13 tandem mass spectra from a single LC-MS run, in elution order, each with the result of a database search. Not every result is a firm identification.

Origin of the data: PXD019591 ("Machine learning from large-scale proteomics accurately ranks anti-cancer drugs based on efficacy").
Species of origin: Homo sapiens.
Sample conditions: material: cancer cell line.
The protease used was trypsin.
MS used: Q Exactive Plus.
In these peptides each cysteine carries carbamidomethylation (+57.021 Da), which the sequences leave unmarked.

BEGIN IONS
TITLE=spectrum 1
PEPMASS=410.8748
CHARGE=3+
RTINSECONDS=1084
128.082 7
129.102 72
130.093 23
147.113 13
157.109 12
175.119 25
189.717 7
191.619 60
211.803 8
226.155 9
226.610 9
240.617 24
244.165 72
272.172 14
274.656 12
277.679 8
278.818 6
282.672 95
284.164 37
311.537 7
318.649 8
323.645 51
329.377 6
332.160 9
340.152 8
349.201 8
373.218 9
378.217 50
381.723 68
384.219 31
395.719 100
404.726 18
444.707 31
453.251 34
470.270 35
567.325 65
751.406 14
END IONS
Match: RRS(ph)PSPPPTR (0.95)
Error: -0.4 ppm
Ions assigned: 157.109: b2^2 | 175.119: y1 | 191.619: b3-H3PO4^2 | 284.164: y5^2 | 323.645: b5-H2O^2 | 373.218: y3 | 378.217: parent-H3PO4^3 | 470.270: y4 | 567.325: y5 | 751.406: y7

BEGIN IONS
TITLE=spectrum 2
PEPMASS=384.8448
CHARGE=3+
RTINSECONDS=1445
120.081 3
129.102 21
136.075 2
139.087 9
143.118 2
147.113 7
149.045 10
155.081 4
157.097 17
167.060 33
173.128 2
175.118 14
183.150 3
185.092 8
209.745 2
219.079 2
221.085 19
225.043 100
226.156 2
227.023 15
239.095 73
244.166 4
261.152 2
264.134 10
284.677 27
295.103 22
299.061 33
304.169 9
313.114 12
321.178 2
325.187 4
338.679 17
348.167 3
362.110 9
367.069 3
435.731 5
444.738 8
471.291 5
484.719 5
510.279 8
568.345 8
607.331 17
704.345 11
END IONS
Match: SPPPS(ph)PPTHR (0.98)
Error: +0.1 ppm
Ions assigned: 157.097: a2 | 175.118: y1 | 185.092: b2 | 264.134: b3-H2O | 304.169: y5^2 | 338.679: y6-H3PO4^2 | 435.731: y8-H3PO4^2 | 484.719: y8^2 | 510.279: y4 | 607.331: y5

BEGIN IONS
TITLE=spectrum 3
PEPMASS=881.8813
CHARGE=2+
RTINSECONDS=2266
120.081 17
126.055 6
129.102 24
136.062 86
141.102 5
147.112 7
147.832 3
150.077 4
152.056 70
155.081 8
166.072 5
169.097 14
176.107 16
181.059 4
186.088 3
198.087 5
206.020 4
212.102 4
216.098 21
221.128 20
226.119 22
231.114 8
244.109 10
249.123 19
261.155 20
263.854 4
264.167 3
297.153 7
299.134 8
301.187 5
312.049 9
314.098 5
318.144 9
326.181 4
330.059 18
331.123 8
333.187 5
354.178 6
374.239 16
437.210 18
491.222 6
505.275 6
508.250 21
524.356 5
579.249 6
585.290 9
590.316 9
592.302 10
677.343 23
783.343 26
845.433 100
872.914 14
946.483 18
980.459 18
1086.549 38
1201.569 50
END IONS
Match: FTSQDAS(ph)TPASSELNK (0.95)
Error: +1.3 ppm
Ions assigned: 120.081: immonium F | 129.102: y1-H2O | 141.102: int. PA-CO | 147.112: y1 | 169.097: int. PA | 198.087: int. SQ-H2O | 216.098: int. SQ | 221.128: a2 | 231.114: b2-H2O | 249.123: b2 | 261.155: y2 | 318.144: b3-H2O | 331.123: int. SQD | 374.239: y3 | 508.250: y10-H3PO4^2 | 579.249: b5 | 585.290: int. PASSEL | 590.316: y5 | 677.343: y6 | 845.433: y8 | 946.483: y9 | 1086.549: y11-H3PO4 | 1201.569: y12-H3PO4

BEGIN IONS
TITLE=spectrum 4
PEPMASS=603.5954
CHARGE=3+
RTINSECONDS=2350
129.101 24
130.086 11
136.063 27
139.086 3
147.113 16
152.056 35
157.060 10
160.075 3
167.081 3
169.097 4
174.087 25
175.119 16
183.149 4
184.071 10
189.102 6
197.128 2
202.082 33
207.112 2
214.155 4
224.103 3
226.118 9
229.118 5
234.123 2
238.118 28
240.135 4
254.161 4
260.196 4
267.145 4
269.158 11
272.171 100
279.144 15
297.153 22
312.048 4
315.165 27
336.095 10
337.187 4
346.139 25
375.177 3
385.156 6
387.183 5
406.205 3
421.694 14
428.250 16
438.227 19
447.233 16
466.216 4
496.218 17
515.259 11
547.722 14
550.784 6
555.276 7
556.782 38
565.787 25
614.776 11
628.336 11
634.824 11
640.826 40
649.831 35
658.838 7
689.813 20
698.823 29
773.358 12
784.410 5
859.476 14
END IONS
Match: NSLPAS(ph)PAHQLSSS(ph)PR (0.75); else NSLPAS(ph)PAHQLS(ph)SSPR (0.15); else NSLPAS(ph)PAHQLSS(ph)SPR (0.10)
Ions assigned (best match): 174.087: a2 | 175.119: y1 | 184.071: b2-H2O | 202.082: b2 | 254.161: y2-H2O | 272.171: y2 | 297.153: b3-H2O | 315.165: b3 | 336.095: int. PAS(ph) | 447.233: y8-H3PO4^2 | 496.218: y8^2 | 515.259: y5-H3PO4 | 614.776: y11-H3PO4^2 | 628.336: y6-H3PO4 | 698.823: y13-H3PO4^2

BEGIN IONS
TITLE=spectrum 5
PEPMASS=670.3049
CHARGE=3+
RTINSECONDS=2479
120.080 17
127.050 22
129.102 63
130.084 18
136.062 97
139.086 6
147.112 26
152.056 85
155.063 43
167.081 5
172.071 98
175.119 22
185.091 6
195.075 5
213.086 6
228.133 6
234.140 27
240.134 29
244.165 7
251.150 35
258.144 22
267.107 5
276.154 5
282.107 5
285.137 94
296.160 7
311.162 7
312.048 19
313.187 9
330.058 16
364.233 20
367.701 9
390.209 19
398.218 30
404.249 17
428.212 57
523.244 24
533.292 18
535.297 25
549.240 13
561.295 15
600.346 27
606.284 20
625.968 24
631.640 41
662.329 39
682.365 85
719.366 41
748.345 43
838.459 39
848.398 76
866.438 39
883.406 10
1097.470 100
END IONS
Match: GNLLHFPSS(ph)QGEEEKEK (0.85); else GNLLHFPS(ph)SQGEEEKEK (0.10)
Error: -0.5 ppm
Ions assigned (best match): 120.080: immonium F | 129.102: y1-H2O | 130.084: y1-NH3 | 147.112: y1 | 172.071: b2 | 258.144: y2-H2O | 276.154: y2 | 364.233: int. LLH | 390.209: b7^2 | 398.218: int. LHF | 404.249: y3 | 523.244: y9-H3PO4^2 | 533.292: y4 | 535.297: b5 | 662.329: y5 | 682.365: b6 | 848.398: y7

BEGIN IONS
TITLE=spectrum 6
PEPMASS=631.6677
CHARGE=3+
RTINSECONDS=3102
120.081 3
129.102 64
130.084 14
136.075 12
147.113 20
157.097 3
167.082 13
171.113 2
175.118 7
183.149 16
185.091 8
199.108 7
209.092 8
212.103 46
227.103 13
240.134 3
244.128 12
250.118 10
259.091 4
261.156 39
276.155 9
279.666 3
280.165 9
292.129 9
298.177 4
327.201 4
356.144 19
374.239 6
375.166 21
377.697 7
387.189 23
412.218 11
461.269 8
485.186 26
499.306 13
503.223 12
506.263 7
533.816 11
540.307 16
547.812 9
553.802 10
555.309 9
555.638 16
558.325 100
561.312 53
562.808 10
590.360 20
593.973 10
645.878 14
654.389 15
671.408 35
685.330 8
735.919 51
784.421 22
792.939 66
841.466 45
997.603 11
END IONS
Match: IPNYQLS(ph)PTKLPSINK (0.99)
Error: +0.2 ppm
Ions assigned: 129.102: y1-H2O | 130.084: y1-NH3 | 136.075: immonium Y | 147.113: y1 | 157.097: int. PS-CO | 167.082: int. PS-H2O | 171.113: int. PT-CO | 183.149: a2 | 185.091: int. PS | 199.108: int. PT | 212.103: int. PN | 244.128: y2-NH3 | 261.156: y2 | 279.666: y5^2 | 280.165: int. LPS-H2O | 292.129: int. YQ | 298.177: int. LPS | 327.201: y6-H2O^2 | 374.239: y3 | 375.166: int. PNY | 412.218: int. PSIN | 461.269: y4 | 499.306: y9^2 | 503.223: int. PNYQ | 533.816: y10-H3PO4^2 | 558.325: y5 | 562.808: b10-H3PO4^2 | 590.360: y11-H3PO4^2 | 593.973: y15^3 | 671.408: y6 | 735.919: y13-H3PO4^2 | 792.939: y14-H3PO4^2 | 841.466: y15-H3PO4^2 | 997.603: y9

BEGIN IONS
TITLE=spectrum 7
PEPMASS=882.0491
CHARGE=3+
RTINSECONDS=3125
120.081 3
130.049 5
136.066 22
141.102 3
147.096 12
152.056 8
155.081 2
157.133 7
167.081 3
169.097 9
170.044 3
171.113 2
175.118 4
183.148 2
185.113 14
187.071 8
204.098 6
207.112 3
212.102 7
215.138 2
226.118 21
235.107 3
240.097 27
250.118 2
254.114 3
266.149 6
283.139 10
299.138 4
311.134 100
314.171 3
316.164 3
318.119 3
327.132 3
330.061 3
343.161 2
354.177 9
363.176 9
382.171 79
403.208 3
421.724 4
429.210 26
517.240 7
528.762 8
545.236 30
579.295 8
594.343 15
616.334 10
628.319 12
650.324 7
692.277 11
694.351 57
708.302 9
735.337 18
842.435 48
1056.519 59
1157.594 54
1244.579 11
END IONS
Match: (pyro)-QQAAYYAQTS(ph)PQGMPQHPPAPQGQ (0.75); else (pyro)-QQAAYYAQT(ph)SPQGMPQHPPAPQGQ (0.10)
Ions assigned (best match): 130.049: y1-NH3 | 141.102: int. PA-CO | 169.097: int. PA | 187.071: y2-NH3 | 204.098: y2 | 207.112: int. AY-CO | 212.102: a2 | 226.118: int. PQ | 235.107: int. AY | 240.097: b2 | 266.149: int. PPA | 283.139: a3 | 299.138: int. YY-CO | 311.134: b3 | 327.132: int. YY | 354.177: a4 | 363.176: int. PQH | 382.171: b4 | 403.208: int. HPPA | 429.210: y4 | 517.240: a5 | 528.762: y10^2 | 545.236: b5 | 628.319: int. PQHPPA | 694.351: y7 | 708.302: b6 | 1056.519: y10 | 1244.579: y12

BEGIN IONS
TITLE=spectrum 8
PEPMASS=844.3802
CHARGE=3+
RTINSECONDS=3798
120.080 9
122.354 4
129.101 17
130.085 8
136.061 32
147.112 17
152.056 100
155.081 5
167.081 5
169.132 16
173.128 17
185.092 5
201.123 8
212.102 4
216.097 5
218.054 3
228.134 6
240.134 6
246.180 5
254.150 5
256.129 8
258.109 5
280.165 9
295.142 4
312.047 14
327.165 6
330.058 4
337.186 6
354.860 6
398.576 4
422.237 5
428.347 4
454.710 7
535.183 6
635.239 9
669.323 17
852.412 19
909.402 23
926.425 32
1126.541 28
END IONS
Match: (pyro)-QKS(ph)LDSDLSDGPVTVQEFM(ox)EVK (0.40); else (pyro)-QKSLDS(ph)DLSDGPVTVQEFM(ox)EVK (0.30); else (pyro)-QKSLDSDLS(ph)DGPVTVQEFM(ox)EVK (0.15)
Ions assigned (best match): 120.080: immonium F | 129.101: y1-H2O | 130.085: y1-NH3 | 147.112: y1 | 155.081: b3-H3PO4^2 | 240.134: b2 | 246.180: y2 | 254.150: int. GPV | 422.237: b4-H3PO4 | 454.710: y7-H2O^2 | 635.239: b5 | 669.323: y5 | 852.412: b8-H3PO4 | 909.402: y7-NH3 | 926.425: y7 | 1126.541: y9

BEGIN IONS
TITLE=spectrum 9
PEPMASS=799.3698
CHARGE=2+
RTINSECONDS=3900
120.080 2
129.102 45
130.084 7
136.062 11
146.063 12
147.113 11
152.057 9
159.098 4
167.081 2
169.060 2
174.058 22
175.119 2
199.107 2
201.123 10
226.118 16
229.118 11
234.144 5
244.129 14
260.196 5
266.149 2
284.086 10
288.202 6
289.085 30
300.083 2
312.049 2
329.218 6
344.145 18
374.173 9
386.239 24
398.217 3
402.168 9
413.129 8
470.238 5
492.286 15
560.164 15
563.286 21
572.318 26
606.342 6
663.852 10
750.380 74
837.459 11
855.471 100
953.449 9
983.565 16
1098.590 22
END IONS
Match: (ac)-MDLDKPSVWGS(ph)LK (0.99)
Error: -0.5 ppm
Ions assigned: 129.102: y1-H2O | 130.084: y1-NH3 | 146.063: a1 | 147.113: y1 | 174.058: b1 | 201.123: int. DL-CO | 229.118: int. DL | 244.129: int. DK | 260.196: y2 | 289.085: b2 | 329.218: y3-H3PO4 | 344.145: int. DLD | 374.173: a3 | 386.239: y4-H3PO4 | 402.168: b3 | 470.238: int. PSVW | 492.286: y9-H3PO4^2 | 572.318: y5-H3PO4 | 606.342: y11-H3PO4^2 | 663.852: y12-H3PO4^2 | 750.380: parent-H3PO4^2 | 855.471: y8-H3PO4 | 953.449: y8 | 983.565: y9-H3PO4 | 1098.590: y10-H3PO4

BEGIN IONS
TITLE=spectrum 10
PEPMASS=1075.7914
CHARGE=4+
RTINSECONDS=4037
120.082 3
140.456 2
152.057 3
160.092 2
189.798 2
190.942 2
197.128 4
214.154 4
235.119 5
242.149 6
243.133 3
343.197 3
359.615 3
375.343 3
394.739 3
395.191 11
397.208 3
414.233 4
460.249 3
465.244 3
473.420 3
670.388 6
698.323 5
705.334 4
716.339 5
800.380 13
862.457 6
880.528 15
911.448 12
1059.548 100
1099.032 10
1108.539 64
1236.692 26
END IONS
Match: QLTACPELPHNVQEILGLAPPAEPHS(ph)PSPTASPLPLSPTR (0.30); else QLTACPELPHNVQEILGLAPPAEPHSPS(ph)PTASPLPLSPTR (0.25)
Ions assigned (best match): 214.154: a2 | 235.119: int. PH | 242.149: b2 | 243.133: int. EL | 343.197: b3 | 395.191: int. PPAE | 397.208: b4-NH3 | 414.233: b4 | 460.249: y4 | 670.388: y6 | 705.334: int. PHNVQE | 800.380: b14-H2O^2 | 862.457: y17-H3PO4^2 | 880.528: y8 | 911.448: y17^2 | 1059.548: y21-H3PO4^2 | 1108.539: y21^2 | 1236.692: y12

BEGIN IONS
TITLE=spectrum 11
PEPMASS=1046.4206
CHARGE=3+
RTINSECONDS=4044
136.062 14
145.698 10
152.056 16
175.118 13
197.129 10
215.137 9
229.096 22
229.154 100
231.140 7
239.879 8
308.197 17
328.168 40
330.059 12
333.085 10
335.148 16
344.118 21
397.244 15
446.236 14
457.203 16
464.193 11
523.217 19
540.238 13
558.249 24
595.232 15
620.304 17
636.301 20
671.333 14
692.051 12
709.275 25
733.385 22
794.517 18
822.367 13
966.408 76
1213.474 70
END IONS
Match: SSS(ph)PPSLLDQLQMGCDGASCGSLNMECR (0.50); else S(ph)SSPPSLLDQLQMGCDGASCGSLNMECR (0.15); else SS(ph)SPPSLLDQLQMGCDGASCGSLNMECR (0.15); else SSSPPS(ph)LLDQLQMGCDGASCGSLNMECR (0.15)
Ions assigned (best match): 175.118: y1 | 333.085: int. GCD | 335.148: y2 | 464.193: y3 | 595.232: y4 | 709.275: y5 | 822.367: y6 | 966.408: y8 | 1213.474: y10

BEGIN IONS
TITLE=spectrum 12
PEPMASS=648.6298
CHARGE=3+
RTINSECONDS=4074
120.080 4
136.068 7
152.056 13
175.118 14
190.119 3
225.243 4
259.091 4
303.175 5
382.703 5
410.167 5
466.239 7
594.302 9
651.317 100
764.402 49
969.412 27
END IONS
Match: S(ph)PENSTLEEILGQYQR (0.90)
Error: +0.1 ppm
Ions assigned: 175.118: y1 | 259.091: int. EE | 303.175: y2 | 382.703: y6^2 | 410.167: b4-H3PO4 | 466.239: y3 | 594.302: y4 | 651.317: y5 | 764.402: y6 | 969.412: b9-H3PO4

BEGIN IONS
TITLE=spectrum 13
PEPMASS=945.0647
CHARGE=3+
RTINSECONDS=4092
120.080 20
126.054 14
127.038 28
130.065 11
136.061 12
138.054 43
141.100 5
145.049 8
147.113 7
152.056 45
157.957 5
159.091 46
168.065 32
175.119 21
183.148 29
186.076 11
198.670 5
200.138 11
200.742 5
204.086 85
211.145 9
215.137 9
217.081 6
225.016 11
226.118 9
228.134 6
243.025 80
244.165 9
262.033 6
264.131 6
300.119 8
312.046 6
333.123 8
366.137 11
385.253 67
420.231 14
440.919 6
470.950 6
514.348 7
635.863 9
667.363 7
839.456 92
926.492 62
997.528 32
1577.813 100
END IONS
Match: LEGPGDEDADGAGS(ph)PSDWASPLEDPLR (0.40); else LEGPGDEDADGAGSPS(ph)DWASPLEDPLR (0.15)
Ions assigned (best match): 159.091: immonium W | 175.119: y1 | 215.137: a2 | 300.119: int. PSD | 385.253: y3 | 420.231: y7^2 | 839.456: y7 | 926.492: y8 | 997.528: y9